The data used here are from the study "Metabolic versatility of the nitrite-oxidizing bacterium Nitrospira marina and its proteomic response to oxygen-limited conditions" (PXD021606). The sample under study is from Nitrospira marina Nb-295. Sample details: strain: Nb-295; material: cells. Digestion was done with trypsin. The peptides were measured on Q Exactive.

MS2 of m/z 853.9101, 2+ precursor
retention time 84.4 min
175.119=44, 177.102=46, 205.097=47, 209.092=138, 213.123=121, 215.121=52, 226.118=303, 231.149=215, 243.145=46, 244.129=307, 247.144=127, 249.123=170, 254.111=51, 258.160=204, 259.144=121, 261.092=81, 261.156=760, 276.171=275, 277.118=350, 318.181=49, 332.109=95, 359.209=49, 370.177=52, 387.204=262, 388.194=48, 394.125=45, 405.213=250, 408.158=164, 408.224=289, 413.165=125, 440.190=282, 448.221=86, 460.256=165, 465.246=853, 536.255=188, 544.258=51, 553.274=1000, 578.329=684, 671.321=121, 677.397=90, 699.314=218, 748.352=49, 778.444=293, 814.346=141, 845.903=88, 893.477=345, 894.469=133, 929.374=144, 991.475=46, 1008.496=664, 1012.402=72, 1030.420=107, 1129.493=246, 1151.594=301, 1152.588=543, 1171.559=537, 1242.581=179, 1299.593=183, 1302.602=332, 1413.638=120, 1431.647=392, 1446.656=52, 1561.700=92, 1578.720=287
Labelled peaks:
177.10 → internal GF-CO
205.10 → internal GF
243.15 → y2-H2O
244.13 → y2-NH3
249.12 → internal FE-CO
258.16 → b2-H2O
259.14 → b2-NH3
261.09 → internal EM
261.16 → y2
276.17 → b2
277.12 → internal FE
318.18 → internal LGF
332.11 → internal N(deam)DT
387.20 → b3-H2O
394.13 → internal YN(deam)D
405.21 → b3
408.16 → internal FEM
408.22 → y3
448.22 → y4-NH3
465.25 → y4
536.26 → b4
578.33 → y5
671.32 → a5
677.40 → y6
699.31 → b5
778.44 → y7
814.35 → b6
893.48 → y8
929.37 → b7
991.48 → y9-NH3
1008.50 → y9
1012.40 → b8-H2O
1030.42 → b8
1129.49 → b9
1171.56 → y10
1242.58 → b10
1299.59 → b11
1302.60 → y11
1413.64 → y12-H2O
1431.65 → y12
1446.66 → b12
1561.70 → y13-NH3
1578.72 → y13
Suggested sequence: KFEMYN(deam)DTVLGFNK
Match confidence: 0.99
Modified residues: deamidation on N6
Molecular formula: C78H115N17O24S
Monoisotopic mass: 1705.8022 Da
Precursor mass error: +2.0 ppm
Intensity explained: 72%
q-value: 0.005
Observed mass: 1705.806 Da
Residues whose order the peaks leave open: N13-K14